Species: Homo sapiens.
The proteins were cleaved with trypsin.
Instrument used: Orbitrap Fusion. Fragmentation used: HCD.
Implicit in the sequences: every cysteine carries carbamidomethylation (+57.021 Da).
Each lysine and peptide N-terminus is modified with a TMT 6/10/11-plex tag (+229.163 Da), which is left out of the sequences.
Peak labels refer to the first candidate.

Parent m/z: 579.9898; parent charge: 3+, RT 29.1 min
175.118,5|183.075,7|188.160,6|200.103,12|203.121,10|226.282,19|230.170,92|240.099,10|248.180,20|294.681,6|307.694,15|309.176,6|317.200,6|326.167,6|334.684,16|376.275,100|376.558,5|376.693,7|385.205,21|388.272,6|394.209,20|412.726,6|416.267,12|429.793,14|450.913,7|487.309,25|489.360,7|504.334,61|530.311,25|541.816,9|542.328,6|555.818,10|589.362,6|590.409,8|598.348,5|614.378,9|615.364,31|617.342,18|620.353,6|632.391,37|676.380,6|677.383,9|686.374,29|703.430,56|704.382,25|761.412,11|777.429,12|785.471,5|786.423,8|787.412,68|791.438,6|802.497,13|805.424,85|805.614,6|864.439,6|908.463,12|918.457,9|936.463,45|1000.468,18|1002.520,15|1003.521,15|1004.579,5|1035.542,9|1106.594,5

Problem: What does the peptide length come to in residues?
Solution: A total of 12 residues.

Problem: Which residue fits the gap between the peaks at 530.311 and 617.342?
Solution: They sit 87.031 apart, and that matches serine (S) (residue mass 87.032).

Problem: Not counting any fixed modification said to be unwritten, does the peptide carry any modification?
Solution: None to report.

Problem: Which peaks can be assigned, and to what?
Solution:
| m/z | ion |
|---|---|
| 200.10 | int AQ |
| 230.17 | intact tag |
| 317.20 | b1 |
| 376.28 | y1 |
| 388.27 | a2 |
| 416.27 | b2 |
| 487.31 | y2-17 |
| 504.33 | y2 |
| 530.31 | b3 |
| 614.38 | y3-18 |
| 615.36 | y3-17 |
| 617.34 | b4 |
| 632.39 | y3 |
| 676.38 | a5 |
| 686.37 | b5-18 |
| 703.43 | y4 |
| 704.38 | b5 |
| 777.43 | a6 |
| 785.47 | y5-17 |
| 787.41 | b6-18 |
| 802.50 | y5 |
| 805.42 | b6 |
| 908.46 | a7 |
| 918.46 | b7-18 |
| 936.46 | b7 |
| 1035.54 | b8 |

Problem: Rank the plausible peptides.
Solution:
- SVNSSTMVAQQK - 99%

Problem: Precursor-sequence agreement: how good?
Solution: The expected m/z is 579.9905, making the error -1.2 ppm.